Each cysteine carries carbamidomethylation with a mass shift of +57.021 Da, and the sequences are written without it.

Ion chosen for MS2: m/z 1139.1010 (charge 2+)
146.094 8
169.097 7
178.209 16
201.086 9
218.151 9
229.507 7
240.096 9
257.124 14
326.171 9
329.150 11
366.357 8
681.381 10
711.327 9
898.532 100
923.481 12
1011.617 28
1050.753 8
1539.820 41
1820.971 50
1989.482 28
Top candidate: AEQQPALGDEQVLPLDELLAK (prob. 90%)
PTMs: none
Molecular formula: C100H165N25O35
Calculated mass: 2276.1900 Da
Precursor error: -1.1 ppm
Observed mass: 2276.187 Da
Order taken from the database: A1-E2, P5-L7, G8-V12, P14-L19, A20-K21
Peak assignments: 169.097 is PA internal; 201.086 is b2; 218.151 is y2; 257.124 is QQ internal; 326.171 is PLD internal; 329.150 is b3; 681.381 is PLDELL internal; 898.532 is y8; 1011.617 is y9; 1539.820 is y14; 1820.971 is y17

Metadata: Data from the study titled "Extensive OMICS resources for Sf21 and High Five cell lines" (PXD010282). Organisms in this study: Spodoptera frugiperda and Trichoplusia ni. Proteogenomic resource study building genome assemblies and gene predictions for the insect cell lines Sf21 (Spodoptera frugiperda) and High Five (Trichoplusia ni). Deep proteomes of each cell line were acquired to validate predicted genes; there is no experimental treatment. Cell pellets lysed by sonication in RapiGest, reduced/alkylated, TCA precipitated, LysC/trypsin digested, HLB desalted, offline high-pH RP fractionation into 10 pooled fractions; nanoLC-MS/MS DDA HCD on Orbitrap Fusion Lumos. Conditions of this sample: strain: High Five; material: cells; extract: tryptic peptides, high pH reversed-phase prefractionated; method: MaxQuant Andromeda peak list, HCD FTMS. Digest: trypsin. The peak lists were processed by MaxQuant, which moves fragments of known charge to their 1+ m/z.